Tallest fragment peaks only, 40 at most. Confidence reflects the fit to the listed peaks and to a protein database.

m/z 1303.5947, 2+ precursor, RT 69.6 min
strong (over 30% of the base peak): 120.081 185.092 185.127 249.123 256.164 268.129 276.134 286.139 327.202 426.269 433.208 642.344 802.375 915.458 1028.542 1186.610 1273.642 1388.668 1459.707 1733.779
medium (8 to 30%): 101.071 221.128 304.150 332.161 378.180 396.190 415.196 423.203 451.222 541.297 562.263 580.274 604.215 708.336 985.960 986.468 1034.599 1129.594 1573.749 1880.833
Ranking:
#1 TTTFFQFC[Carbamidomethyl]NADSGTLLC[Carbamidomethyl]TDVAAR[Label:13C(6)15N(4)]	99%
Mods: carbamidomethylation on C8, carbamidomethylation on C17 and a heavy SILAC label on R23 | Chemical formula: C105[13C]6H170N26[15N]4O38S2 | Theoretical neutral mass: 2605.1816 Da | Intensity explained: 88% | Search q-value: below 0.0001 | Precursor neutral mass: 2605.175 Da | Order taken from the database: F5-Q6
Ion assignments: y1 +R[Label:13C(6)15N(4)] 185.127, y2 +A 256.164, y3 +A 327.202, y4 +V 426.269, y5 +D 541.297, y6 +T 642.344, y7 +C[Carbamidomethyl] 802.375, y8 +L 915.458, y9 +L 1028.542, y10 +T 1129.594, y11 +G 1186.610, y12 +S 1273.642, y13 +D 1388.668, y14 +A 1459.707, y15 +N 1573.749, y16 +C[Carbamidomethyl] 1733.779, y17 +F 1880.833, b3 +TTT 304.150, b4 +F 451.222, b2-H2O 185.092, b3-H2O 286.139, b4-H2O 433.208, b5-H2O 580.274, b6-H2O 708.336, TF-CO internal 221.128, TF internal 249.123, FQ internal 276.134, TFF-H2O internal 378.180, TFF internal 396.190, FFQ internal 423.203, immonium Q 101.071, immonium F 120.081

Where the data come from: This sample is of Homo sapiens origin. The proteins had been digested by trypsin. Tandem mass spectra were obtained on Q Exactive by means of HCD fragmentation.